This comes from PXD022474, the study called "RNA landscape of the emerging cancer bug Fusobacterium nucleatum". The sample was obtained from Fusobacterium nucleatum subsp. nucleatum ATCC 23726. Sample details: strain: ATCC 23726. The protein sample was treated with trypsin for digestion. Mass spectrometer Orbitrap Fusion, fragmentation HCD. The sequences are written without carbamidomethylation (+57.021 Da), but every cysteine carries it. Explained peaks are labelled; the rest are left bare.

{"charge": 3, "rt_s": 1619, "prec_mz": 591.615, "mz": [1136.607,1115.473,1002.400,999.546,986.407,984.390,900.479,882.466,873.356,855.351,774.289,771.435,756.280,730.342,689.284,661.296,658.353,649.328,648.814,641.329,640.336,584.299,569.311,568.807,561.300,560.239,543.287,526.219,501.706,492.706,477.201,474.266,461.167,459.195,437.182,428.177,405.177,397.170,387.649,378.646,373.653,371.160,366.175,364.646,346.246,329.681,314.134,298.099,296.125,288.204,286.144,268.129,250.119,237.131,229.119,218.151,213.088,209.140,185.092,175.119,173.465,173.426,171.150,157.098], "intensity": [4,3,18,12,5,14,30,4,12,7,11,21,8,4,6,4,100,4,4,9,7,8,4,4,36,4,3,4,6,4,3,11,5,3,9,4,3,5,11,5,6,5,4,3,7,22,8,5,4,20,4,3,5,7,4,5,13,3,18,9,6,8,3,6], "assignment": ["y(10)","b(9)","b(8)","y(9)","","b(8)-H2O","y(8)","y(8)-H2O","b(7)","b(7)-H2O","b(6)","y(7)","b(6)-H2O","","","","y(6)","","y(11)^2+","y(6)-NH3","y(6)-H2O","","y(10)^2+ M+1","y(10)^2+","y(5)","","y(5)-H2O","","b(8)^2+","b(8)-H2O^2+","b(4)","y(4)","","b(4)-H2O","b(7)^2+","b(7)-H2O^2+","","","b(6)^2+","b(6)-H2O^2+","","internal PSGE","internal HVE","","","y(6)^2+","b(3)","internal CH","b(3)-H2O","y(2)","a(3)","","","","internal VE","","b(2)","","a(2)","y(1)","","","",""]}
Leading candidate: [+26.0157]-EGTYCHVELPSGELR
Est. probability: 80%
Alternatives: none in contention
Neutral mass: 1771.823 Da